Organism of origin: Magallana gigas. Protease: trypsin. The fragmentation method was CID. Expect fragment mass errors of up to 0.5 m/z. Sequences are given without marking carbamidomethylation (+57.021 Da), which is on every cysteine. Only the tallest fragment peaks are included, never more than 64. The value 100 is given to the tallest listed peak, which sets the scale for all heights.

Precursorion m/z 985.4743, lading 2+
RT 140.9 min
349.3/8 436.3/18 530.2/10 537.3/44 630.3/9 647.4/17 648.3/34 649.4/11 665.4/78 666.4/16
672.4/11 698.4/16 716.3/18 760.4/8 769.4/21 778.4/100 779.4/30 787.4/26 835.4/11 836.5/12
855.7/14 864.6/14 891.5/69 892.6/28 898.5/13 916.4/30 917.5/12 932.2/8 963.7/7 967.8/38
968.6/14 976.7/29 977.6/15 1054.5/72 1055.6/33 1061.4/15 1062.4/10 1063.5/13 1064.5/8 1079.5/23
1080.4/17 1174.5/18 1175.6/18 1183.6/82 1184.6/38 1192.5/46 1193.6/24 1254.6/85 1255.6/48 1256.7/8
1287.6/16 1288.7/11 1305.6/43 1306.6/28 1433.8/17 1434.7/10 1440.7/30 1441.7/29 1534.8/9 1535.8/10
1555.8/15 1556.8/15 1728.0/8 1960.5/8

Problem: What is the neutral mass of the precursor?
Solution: 1968.934 Da, i.e. (m/z − 1.00728) × 2.

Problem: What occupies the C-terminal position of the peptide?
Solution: Lysine, K.

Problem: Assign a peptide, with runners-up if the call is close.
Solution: {"LETADWAEYLIQTSDSK": "99%"}

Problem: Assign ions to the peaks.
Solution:
y3: 349.3
y4: 436.3
b5: 530.2
y5: 537.3
y6-H2O: 647.4
y6-NH3: 648.3
y6-NH3 isotope: 649.4
y6: 665.4
y6 isotope: 666.4
b6-H2O: 698.4
b6: 716.3
y7-H2O: 760.4
b7-H2O: 769.4
y7: 778.4
y7 isotope: 779.4
b7: 787.4
y15^2: 864.6
y8: 891.5
y8 isotope: 892.6
b8-H2O: 898.5
b8: 916.4
b8 isotope: 917.5
precursor-H2O^2: 976.7
y9: 1054.5
y9 isotope: 1055.6
b9-H2O: 1061.4
b9-H2O isotope: 1062.4
b9: 1079.5
b9 isotope: 1080.4
b10-H2O: 1174.5
y10: 1183.6
y10 isotope: 1184.6
b10: 1192.5
b10 isotope: 1193.6
y11: 1254.6
y11 isotope: 1255.6
b11-H2O: 1287.6
b11-H2O isotope: 1288.7
b11: 1305.6
b11 isotope: 1306.6
b12: 1433.8
b12 isotope: 1434.7
y12: 1440.7
y12 isotope: 1441.7
b13: 1534.8
b13 isotope: 1535.8
y13: 1555.8
y13 isotope: 1556.8
y15: 1728.0

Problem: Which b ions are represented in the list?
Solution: b5, b6, b7, b8, b9, b10, b11, b12 and b13.

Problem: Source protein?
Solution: PH and SEC7 domain-containing protein 3 (A0A8W8JTC0), residues 622 to 638; the same sequence is also encoded elsewhere (other genes: 3).

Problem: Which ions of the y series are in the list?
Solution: y3, y4, y5, y6, y7, y8, y9, y10, y11, y12, y13 and y15.

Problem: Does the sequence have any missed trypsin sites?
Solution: Missed sites: 0.